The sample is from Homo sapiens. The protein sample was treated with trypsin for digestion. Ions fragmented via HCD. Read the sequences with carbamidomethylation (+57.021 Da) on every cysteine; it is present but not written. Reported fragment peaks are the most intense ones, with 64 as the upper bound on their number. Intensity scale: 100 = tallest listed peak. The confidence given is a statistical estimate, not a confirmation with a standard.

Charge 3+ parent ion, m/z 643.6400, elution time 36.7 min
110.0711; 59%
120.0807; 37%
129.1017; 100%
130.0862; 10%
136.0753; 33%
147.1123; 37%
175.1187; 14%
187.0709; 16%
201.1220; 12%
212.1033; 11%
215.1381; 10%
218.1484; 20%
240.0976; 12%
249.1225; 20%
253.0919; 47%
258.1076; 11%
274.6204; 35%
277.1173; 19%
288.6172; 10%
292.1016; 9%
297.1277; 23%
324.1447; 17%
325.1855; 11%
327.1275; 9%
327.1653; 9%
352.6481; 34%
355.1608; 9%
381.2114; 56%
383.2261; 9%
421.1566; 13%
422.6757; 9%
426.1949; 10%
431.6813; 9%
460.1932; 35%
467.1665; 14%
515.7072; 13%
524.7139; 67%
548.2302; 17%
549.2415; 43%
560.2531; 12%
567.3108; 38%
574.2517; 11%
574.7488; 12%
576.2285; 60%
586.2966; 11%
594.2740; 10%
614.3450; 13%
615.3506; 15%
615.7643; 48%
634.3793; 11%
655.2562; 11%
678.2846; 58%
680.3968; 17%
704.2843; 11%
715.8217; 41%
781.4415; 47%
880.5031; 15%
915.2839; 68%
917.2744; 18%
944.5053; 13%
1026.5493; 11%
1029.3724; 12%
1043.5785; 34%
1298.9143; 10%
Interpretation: HDWHQTGGEVTISVYAK with an M+1 precursor, 90%
Matched intensity: 60%
Protein match: Cysteine and histidine-rich domain-containing protein 1 (CHORDC1, Q9UHD1)
Location: 232-248
Taxon: Homo sapiens
Observed mass: 1927.898 Da (M+1 peak)
Order not shown by the fragments: H1-D2, W3-H4, T6-G7, S13-V14
Annotated peaks: 110.0711: immonium H; 129.1017: y1-H2O; 130.0862: y1-NH3; 136.0753: immonium Y; 147.1123: y1; 187.0709: internal GE; 201.1220: y2-NH3; 215.1381: internal TI; 218.1484: y2; 253.0919: b2; 288.6172: b4++; 324.1447: internal WH; 352.6481: b5++; 381.2114: y3; 421.1566: b3-H2O; 422.6757: b7-H2O++; 431.6813: b7++; 460.1932: b8++; 515.7072: b9-H2O++; 524.7139: b9++; 548.2302: a4; 567.3108: y5; 574.2517: b10++; 574.7488: b10++ 13C; 576.2285: b4; 615.7643: b11-H2O++; 680.3968: y6; 704.2843: b5; 715.8217: b13-H2O++; 781.4415: y7; 880.5031: y8